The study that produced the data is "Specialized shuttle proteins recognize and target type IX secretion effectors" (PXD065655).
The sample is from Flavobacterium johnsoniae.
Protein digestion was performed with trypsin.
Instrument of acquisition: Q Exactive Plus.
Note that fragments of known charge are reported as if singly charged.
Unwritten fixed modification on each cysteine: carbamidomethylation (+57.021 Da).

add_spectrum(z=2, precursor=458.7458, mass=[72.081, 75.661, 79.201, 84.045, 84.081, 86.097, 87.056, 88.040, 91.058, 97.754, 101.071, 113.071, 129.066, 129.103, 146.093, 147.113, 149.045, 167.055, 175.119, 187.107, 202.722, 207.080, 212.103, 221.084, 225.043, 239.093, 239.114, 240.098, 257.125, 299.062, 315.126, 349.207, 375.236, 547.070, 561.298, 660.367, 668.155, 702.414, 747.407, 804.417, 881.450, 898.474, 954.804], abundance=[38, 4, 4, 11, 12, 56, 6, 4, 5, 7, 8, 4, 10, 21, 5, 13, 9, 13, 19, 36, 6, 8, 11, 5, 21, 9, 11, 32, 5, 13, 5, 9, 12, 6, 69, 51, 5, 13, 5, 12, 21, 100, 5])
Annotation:
mz,ion
175.12,y1
375.24,y3
561.30,y5
660.37,y6
257.13,b2
239.11,b2-H2O
240.10,b2-NH3
101.07,a1
72.08,immonium V
84.05,immonium E-H2O
Proposed sequence: QQVGETVR (near certain)
Modified residues: none; Chemical formula: C37H65N13O14; Error: -0.4 ppm; Share of listed intensity explained: 36%; Bond coverage: 4 of 7; Organism: Flavobacterium johnsoniae; Stretches of unproven order: G4-E5, T6-V7